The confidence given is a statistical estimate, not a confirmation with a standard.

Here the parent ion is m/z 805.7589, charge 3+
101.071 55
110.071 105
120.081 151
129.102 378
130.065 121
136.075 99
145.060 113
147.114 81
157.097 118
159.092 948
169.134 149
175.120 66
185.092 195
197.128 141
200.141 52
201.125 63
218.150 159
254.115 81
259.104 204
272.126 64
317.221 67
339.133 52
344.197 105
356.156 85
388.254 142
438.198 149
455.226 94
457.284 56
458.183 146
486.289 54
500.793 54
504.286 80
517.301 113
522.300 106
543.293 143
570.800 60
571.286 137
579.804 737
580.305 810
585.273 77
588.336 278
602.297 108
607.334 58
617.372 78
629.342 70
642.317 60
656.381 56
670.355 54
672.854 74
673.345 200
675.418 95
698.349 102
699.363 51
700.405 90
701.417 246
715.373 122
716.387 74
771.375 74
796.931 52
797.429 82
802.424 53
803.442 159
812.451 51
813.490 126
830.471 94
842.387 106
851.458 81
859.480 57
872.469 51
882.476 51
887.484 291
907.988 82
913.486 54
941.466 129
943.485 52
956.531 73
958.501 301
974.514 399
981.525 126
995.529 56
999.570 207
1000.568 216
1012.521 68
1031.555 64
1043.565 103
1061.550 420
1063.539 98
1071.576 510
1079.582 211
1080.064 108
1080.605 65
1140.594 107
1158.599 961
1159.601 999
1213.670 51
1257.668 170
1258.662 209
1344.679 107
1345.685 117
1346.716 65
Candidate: SGNPVFLKDIWPSSGEIAEAVAK
Certainty: 0.50
Next best: SGNPVFLKDLWPSSGEIAEAVAK (0.50)
Leucine and isoleucine cannot be told apart here.
What each peak is for the leading candidate: 147.114 [y1], 218.150 [y2], 317.221 [y3], 388.254 [y4], 517.301 [y5], 588.336 [y6], 701.417 [y7], 830.471 [y8], 887.484 [y9], 974.514 [y10], 1061.550 [y11], 1158.599 [y12], 579.804 [y12++], 1344.679 [y13], 672.854 [y13++], 145.060 [b2], 259.104 [b3], 356.156 [b4], 455.226 [b5], 602.297 [b6], 715.373 [b7], 958.501 [b9], 1071.576 [b10], 1257.668 [b11], 629.342 [b11++], 129.102 [y1-H2O], 200.141 [y2-H2O], 201.125 [y2-NH3], 812.451 [y8-H2O], 1140.594 [y12-H2O], 570.800 [y12-H2O++], 571.286 [y12-NH3++], 339.133 [b4-NH3], 438.198 [b5-NH3], 585.273 [b6-NH3], 698.349 [b7-NH3], 941.466 [b9-NH3], 157.097 [internal PS-CO], 169.134 [internal PV-CO], 185.092 [internal PS], 197.128 [internal PV], 254.115 [internal PSS-H2O], 272.126 [internal PSS], 344.197 [internal PVF], 457.284 [internal PVFL], 504.286 [internal FLKD], 543.293 [internal KDIW], 700.405 [internal PVFLKD], 120.081 [imm(F)], 159.092 [imm(W)], 580.305 [y12++ iso1], 1159.601 [y12 iso1], 1258.662 [b11 iso1], 1345.685 [y13 iso1]

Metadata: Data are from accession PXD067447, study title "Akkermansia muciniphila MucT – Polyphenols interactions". Sample: Akkermansia muciniphila ATCC BAA-835. Recorded for this sample: strain: MucT (ATCC BAA-835); material: cells; medium: basal medium; treatment: vehicle control; time: 12 h. The proteins had been digested by trypsin. Note that the data were acquired on Orbitrap Exploris 480 with HCD fragmentation.